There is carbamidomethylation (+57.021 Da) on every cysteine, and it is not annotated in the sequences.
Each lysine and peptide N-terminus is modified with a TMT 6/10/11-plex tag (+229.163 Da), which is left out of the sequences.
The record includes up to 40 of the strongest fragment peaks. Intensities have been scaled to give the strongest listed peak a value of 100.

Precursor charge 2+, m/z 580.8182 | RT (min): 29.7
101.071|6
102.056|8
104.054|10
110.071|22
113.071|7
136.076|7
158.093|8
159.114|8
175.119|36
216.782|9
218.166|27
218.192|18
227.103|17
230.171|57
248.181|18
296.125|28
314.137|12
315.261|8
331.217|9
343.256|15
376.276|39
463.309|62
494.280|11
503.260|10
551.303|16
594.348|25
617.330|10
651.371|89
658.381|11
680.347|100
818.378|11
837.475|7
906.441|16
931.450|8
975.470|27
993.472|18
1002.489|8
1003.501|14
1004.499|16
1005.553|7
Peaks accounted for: y1 +R (175.119) | y4 +AQE (503.260) | y6 +WE (818.378) | b1 +L (343.256) | b3 +WE (658.381) | y1-NH3 (158.093) | a1 (315.261) | immonium Q (101.071) | immonium E (102.056) | whole tag (230.171)
Putative peptide: LWEAQER
Conf.: 75%
Runners-up: another sequence or form (25%)
Neutral mass: 1159.622 Da

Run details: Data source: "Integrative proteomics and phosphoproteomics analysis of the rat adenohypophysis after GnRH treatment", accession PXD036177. organism=Rattus norvegicus. Sample conditions: material: adenohypophysis; multiplexed conditions: negative control and GnRH (gonadorelin) treated. The digest was prepared with trypsin. The spectra come from Q Exactive HF, and fragmentation was by HCD.